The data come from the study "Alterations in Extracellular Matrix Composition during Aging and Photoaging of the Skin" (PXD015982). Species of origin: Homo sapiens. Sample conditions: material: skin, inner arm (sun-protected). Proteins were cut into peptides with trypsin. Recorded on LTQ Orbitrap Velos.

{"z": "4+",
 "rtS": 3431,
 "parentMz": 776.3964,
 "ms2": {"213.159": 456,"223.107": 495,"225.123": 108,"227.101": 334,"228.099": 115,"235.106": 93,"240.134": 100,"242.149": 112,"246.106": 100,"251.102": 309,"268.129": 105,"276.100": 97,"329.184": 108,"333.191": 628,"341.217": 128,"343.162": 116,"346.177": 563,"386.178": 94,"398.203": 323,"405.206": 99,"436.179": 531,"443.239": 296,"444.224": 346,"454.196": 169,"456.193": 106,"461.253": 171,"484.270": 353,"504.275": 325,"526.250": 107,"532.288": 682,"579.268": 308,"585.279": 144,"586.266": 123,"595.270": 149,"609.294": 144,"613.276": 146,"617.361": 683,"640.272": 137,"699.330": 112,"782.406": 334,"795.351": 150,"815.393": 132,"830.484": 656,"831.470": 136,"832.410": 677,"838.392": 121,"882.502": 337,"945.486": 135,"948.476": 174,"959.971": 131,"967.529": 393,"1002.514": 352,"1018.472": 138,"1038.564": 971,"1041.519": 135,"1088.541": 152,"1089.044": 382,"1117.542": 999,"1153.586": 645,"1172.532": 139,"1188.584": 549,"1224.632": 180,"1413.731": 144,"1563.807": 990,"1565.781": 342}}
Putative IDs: {"VIQPTSGMIGSLSMHPELAN[Deamidated]AHNVIVTER": "fairly high"}
Modifications: deamidation on N20
Chemical formula: C133H220N38O43S2
Theoretical neutral mass: 3101.5638 Da
Precursor mass error: -2.3 ppm
From protein: Desmoglein-1 (DSG1, Q02413)
Protein positions: 926-954
Organism: Homo sapiens
Neutral mass: 3101.556 Da
Residues the ladder does not order: V1-I2, P4-I9, G10-L12, S13-H15, P16-L18, H22-V24, T27-R29
Peak annotations:
- b2, 213.159
- int TSG-H2O, 228.099
- int TSG, 246.106
- int SGM, 276.100
- b3, 341.217
- int PTSG, 343.162
- y3, 405.206
- y8^2, 484.270
- y4, 504.275
- int PELAN[Deamidated], 526.250
- y5, 617.361
- y14^2, 782.406
- y17^2, 959.971
- y8, 967.529
- y9, 1038.564
- y20^2, 1088.541
- y20^2 M+1, 1089.044
- y10, 1153.586
- y11, 1224.632
- y14, 1563.807